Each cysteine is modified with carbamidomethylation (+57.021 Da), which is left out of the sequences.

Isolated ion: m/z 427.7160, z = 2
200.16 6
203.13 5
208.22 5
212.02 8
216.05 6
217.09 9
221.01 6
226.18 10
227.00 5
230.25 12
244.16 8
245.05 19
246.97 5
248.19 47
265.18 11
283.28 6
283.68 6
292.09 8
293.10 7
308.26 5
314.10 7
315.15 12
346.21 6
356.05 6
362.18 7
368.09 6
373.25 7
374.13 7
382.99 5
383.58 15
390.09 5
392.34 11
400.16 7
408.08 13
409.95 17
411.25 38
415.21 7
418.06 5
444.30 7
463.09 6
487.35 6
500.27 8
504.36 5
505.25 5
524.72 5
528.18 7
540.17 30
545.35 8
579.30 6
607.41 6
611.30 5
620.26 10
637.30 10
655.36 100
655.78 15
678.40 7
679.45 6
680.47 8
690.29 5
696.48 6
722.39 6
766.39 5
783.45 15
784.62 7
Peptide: AKDEYTK
Confidence: fairly high
Alternatives: none close
Modifications: none; Molecular formula: C37H59N9O14; Precursor mass error: -0.8 ppm; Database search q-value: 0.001; From protein: mRNA-decapping enzyme 1B (DCP1B, Q8IZD4); Protein positions: 168-174; Neutral mass: 853.417 Da; Residues whose order the peaks leave open: T6-K7
Marked peaks:
248.19  y2 +TK
411.25  y3 +Y
540.17  y4 +E
655.36  y5 +D
783.45  y6 +K
392.34  y6(2+)
200.16  b2 +AK
315.15  b3 +D
444.30  b4 +E
607.41  b5 +Y
230.25  y2-18
637.30  y5-18
766.39  y6-17
690.29  b6-18
579.30  a5
784.62  y6 13C

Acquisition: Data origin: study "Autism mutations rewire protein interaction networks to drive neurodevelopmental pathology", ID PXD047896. Species of origin: Homo sapiens. Recorded for this sample: method: Orbitrap Fusion Lumos, label-free. Cleaved with trypsin. Fragment ions were generated by HCD. Expect fragment mass errors of up to 0.5 m/z.